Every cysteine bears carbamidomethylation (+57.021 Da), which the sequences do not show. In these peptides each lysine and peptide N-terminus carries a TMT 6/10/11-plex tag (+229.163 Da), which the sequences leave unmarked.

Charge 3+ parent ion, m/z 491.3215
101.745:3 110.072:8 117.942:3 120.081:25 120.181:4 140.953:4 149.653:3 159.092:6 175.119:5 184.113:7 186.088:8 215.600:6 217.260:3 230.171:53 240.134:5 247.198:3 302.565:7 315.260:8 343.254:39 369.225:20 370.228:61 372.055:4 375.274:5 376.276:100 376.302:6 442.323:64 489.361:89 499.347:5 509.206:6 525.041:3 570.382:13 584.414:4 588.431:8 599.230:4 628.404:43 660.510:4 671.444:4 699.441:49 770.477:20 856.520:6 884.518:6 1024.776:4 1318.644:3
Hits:
1) LVWAANVLK, 0.99
Calculated mass: 1470.9328 Da
Bond coverage: 8 of 8
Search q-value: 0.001
Peak annotations:
| m/z | ion |
|---|---|
| 376.276 | y(1) |
| 489.361 | y(2) |
| 442.323 | b(2) |
| 230.171 | intact tag |
| 699.441 | b(4) |
| 628.404 | b(3) |
| 343.254 | b(1) |
| 770.477 | b(5) |
| 588.431 | y(3) |
| 186.088 | int(AN) |
| 315.260 | a(1) |
| 159.092 | immonium W |
| 856.520 | a(6) |
| 884.518 | b(6) |
| 671.444 | a(4) |

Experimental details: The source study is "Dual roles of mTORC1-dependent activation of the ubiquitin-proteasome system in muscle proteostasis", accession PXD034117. The sample comes from Mus musculus. Conditions of this sample: material: skeletal muscle. For digestion, trypsin was used. Acquisition instrument: Q Exactive HF.